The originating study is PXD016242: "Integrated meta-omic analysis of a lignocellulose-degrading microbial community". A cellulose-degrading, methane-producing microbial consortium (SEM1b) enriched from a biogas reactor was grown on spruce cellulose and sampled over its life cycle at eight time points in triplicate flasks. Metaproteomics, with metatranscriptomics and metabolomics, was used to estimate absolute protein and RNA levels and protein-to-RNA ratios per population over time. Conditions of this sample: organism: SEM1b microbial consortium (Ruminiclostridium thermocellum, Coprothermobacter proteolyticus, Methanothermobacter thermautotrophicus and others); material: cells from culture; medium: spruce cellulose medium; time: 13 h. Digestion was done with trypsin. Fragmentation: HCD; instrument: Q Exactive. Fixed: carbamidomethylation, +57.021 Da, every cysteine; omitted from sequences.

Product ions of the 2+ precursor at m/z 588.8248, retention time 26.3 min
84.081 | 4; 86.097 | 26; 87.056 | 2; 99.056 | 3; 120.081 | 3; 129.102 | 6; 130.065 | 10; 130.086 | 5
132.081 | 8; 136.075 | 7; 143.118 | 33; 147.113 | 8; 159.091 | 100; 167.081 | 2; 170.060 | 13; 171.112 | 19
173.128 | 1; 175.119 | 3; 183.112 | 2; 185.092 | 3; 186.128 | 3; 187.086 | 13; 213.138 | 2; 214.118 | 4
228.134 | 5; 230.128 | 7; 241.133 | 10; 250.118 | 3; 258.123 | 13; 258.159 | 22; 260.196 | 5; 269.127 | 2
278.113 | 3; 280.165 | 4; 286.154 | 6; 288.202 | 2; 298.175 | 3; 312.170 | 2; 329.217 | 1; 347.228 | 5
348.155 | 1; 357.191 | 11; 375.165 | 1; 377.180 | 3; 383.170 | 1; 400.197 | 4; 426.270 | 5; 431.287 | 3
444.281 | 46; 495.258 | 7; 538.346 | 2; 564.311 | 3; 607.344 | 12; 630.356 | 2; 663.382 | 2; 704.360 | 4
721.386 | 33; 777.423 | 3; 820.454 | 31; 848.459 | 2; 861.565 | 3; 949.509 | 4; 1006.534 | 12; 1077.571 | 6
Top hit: VAWVNYPSLK
Conf.: 99%
Lower-ranked matches: none in contention
Modifications: none
Formula: C57H85N13O14
Mass error: +1.0 ppm
Backbone bonds with an ion: 9 of 9
Protein match: O-acetylhomoserine/O-acetylserine sulfhydrylase (Cthe_1842, A3DGI4)
Organism: Acetivibrio thermocellus
Neutral mass: 1175.635 Da
Stretches of unproven order: none
Fragment ions: 147.113 y1, 260.196 y2, 347.228 y3, 444.281 y4, 607.344 y5, 721.386 y6, 820.454 y7, 1006.534 y8, 1077.571 y9, 171.112 b2, 357.191 b3, 129.102 y1-H2O, 130.086 y1-NH3, 329.217 y3-H2O, 426.270 y4-H2O, 704.360 y6-NH3, 495.258 y8-NH3 2+, 143.118 a2, 167.081 internal-PS-H2O, 185.092 internal-PS, 214.118 internal-VN, 230.128 internal-AW-CO, 250.118 internal-NY-CO, 258.123 internal-AW, 258.159 internal-WV-CO, 278.113 internal-NY, 280.165 internal-PSL-H2O, 286.154 internal-WV, 298.175 internal-PSL, 348.155 internal-YPS, 375.165 internal-NYP, 377.180 internal-VNY, 400.197 internal-WVN, 84.081 imm. K-NH3, 86.097 imm. L/I, 87.056 imm. N, 136.075 imm. Y, 159.091 imm. W